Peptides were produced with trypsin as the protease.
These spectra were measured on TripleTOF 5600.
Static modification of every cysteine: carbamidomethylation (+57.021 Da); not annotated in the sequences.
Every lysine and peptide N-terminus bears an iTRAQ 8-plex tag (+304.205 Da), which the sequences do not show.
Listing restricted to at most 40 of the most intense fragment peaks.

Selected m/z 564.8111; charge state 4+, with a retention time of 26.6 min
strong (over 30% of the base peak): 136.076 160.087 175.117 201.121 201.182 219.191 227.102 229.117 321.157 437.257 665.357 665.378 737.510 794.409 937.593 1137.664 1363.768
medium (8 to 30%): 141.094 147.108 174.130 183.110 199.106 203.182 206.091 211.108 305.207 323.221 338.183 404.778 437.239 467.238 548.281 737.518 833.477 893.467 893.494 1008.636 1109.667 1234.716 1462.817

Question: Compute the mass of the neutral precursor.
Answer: Taking the proton mass 1.00728 off the m/z and then multiplying by 4 gives 2255.215 Da.

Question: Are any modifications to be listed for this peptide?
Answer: No, none to report.

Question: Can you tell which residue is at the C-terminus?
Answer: Arginine (R)

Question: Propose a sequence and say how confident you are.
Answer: KAEAEPEVEVEVYR (99%)

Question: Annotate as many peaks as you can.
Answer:
y1: 175.12
y2: 338.18
y3: 437.26
y5: 665.36
y6: 794.41
y7: 893.47
b1: 737.51
b2++: 404.78
b3: 937.59
b4: 1008.64
b5: 1137.66
b6: 1234.72
b7: 1363.77
b8: 1462.82
y2-NH3: 321.16
y4-H2O: 548.28
a5: 1109.67
int(EP-CO): 199.11
int(EV-CO): 201.12
int(EV-H2O): 211.11
int(EP): 227.10
int(EV): 229.12
imm Y: 136.08

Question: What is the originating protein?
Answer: Uncharacterized protein KIAA0930 homolog (Q3UE31), residues 72 to 85; number of other genes with the same peptide: 2.

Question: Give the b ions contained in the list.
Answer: b1, b2, b3, b4, b5, b6, b7 and b8.